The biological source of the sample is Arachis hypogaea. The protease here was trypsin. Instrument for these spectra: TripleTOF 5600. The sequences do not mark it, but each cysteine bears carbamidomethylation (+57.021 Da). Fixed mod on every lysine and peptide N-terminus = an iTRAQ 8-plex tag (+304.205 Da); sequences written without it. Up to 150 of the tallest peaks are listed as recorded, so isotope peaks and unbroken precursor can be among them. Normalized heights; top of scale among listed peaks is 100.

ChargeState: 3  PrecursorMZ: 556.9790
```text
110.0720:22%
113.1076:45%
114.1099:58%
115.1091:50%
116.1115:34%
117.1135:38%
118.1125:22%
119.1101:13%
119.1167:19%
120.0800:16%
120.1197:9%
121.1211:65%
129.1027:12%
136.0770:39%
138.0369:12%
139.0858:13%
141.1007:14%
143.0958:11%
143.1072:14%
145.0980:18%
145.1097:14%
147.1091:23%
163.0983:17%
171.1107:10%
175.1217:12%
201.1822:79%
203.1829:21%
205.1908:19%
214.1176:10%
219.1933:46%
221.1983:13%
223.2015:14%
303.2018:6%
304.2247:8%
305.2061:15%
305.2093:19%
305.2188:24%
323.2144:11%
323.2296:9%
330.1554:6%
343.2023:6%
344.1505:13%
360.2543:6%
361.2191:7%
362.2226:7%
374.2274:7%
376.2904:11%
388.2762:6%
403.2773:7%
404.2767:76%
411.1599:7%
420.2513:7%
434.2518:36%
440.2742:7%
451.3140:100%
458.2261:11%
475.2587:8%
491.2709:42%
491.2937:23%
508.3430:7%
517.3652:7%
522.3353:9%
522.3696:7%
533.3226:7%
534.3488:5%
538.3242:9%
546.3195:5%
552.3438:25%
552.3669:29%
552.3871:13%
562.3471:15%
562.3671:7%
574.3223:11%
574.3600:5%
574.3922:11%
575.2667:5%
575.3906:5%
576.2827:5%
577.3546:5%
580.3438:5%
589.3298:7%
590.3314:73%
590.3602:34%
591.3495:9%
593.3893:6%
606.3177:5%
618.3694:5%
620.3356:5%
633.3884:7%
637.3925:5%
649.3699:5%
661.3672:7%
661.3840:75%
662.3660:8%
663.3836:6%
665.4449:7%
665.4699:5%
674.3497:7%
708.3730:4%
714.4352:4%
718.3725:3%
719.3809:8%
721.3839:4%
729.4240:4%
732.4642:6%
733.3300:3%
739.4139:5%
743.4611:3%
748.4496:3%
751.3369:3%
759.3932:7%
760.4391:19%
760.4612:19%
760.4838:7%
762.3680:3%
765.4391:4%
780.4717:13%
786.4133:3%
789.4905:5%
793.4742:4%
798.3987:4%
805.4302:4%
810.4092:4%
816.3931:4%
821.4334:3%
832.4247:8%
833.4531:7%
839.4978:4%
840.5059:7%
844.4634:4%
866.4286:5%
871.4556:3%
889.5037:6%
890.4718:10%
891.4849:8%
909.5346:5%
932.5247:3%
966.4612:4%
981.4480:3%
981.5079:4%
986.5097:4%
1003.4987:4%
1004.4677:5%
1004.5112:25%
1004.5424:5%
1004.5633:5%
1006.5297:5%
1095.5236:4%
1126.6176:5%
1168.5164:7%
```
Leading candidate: EGVAVEDLTK (prob. 0.99)
Error: -24.2 ppm; Explained intensity: 40%; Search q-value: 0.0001; Source protein: Stress-response A/B barrel domain-containing protein (Ahy_A08g039458, A0A444Y7G3); Position in protein: 14-23; Organism: Arachis hypogaea; Residues the ladder does not order: none
Assigned peaks: 113.1076 [reporter]; 114.1099 [reporter]; 115.1091 [reporter]; 116.1115 [reporter]; 117.1135 [reporter]; 118.1125 [reporter]; 119.1101 [reporter]; 119.1167 [reporter]; 120.1197 [reporter]; 121.1211 [reporter]; 305.2093 [tag ion]; 434.2518 [b1]; 451.3140 [y1]; 491.2709 [b2]; 534.3488 [y2-18]; 552.3669 [y2]; 562.3471 [a3]; 590.3314 [b3]; 661.3840 [b4]; 665.4449 [y3]; 760.4612 [b5]; 780.4717 [y4]; 889.5037 [b6]; 909.5346 [y5]; 986.5097 [b7-18]; 1004.5112 [b7]